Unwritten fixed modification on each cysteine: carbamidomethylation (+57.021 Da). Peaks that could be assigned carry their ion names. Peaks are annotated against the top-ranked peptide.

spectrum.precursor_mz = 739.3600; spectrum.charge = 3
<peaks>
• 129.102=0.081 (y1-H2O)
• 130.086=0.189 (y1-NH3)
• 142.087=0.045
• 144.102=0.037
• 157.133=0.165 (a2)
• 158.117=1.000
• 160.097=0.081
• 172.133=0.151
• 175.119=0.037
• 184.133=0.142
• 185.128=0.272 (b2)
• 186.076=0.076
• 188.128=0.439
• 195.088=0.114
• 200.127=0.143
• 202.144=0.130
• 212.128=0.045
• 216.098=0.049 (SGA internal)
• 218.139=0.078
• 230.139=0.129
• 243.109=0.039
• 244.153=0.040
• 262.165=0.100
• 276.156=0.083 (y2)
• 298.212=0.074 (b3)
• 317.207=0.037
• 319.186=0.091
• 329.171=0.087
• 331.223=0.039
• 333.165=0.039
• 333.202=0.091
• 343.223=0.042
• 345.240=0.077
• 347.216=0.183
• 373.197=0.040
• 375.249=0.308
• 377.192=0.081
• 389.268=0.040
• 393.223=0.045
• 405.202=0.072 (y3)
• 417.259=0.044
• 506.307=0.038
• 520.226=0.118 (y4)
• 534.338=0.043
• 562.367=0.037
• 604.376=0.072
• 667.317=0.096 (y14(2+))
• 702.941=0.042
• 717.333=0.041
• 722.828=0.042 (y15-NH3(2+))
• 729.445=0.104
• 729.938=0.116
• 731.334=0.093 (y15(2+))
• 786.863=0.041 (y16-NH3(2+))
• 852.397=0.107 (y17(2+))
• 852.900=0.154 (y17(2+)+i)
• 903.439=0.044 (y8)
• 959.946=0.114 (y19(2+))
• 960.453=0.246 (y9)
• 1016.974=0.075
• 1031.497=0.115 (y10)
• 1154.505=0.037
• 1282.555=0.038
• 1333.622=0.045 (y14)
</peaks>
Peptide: LALSQNQQSSGAAGPTGKN(deam)EEK [0.99]
Monoisotopic mass: 2215.0717 Da | Explained intensity: 32% | Protein's organism: Homo sapiens

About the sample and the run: Origin (species): Homo sapiens. Recorded for this sample: run type: fraction series; strain: HEK293; material: cells; dose: 250 µg peptide; fraction: 03. Proteins were proteolysed with trypsin. MS2 fragmentation method: HCD.